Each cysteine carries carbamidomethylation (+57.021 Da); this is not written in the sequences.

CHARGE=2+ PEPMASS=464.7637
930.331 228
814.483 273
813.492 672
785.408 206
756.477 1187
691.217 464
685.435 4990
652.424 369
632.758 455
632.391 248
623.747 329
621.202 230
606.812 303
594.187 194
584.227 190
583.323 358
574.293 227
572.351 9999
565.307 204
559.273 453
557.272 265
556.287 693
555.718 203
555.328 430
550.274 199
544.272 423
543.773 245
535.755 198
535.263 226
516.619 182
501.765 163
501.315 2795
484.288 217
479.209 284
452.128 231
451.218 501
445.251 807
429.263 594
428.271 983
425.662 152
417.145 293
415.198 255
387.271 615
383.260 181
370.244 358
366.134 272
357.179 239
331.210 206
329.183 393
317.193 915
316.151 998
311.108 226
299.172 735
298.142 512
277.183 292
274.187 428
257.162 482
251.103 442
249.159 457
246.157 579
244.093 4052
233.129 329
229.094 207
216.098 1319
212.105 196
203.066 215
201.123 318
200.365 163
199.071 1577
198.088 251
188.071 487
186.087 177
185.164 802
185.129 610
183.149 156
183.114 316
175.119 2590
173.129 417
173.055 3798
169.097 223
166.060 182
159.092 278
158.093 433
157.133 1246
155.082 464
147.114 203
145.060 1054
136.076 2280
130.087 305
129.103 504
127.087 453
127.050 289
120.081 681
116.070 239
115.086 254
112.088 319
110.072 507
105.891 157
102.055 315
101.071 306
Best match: N[+0.9840]GALANLVR 99%
Molecular formula: C39H69N13O13; Matched intensity: 57%; Backbone bonds with an ion: 8 of 8; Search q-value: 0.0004; Source protein: Pentamidine resistance factor, mitochondrial (PNT1, P38969); Position in protein: 142-150; Species: Saccharomyces cerevisiae; Observed mass: 927.513 Da; Stretches of unproven order: none
Ions assigned: 112.088 [immonium R-NH3], 145.060 [a2], 157.133 [int. AL-CO], 158.093 [y1-NH3], 173.055 [b2], 175.119 [y1], 185.129 [int. AL], 186.087 [int. AN], 216.098 [a3], 244.093 [b3], 257.162 [y2-NH3], 274.187 [y2], 299.172 [int. LAN], 329.183 [a4], 357.179 [b4], 370.244 [y3-NH3], 387.271 [y3], 484.288 [y4-NH3], 501.315 [y4], 555.328 [y5-NH3], 572.351 [y5], 685.435 [y6], 756.477 [y7], 813.492 [y8]

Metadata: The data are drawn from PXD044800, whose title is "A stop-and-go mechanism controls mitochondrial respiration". Species: Saccharomyces cerevisiae. The proteins were cleaved with trypsin. Data acquired on Orbitrap Exploris 480.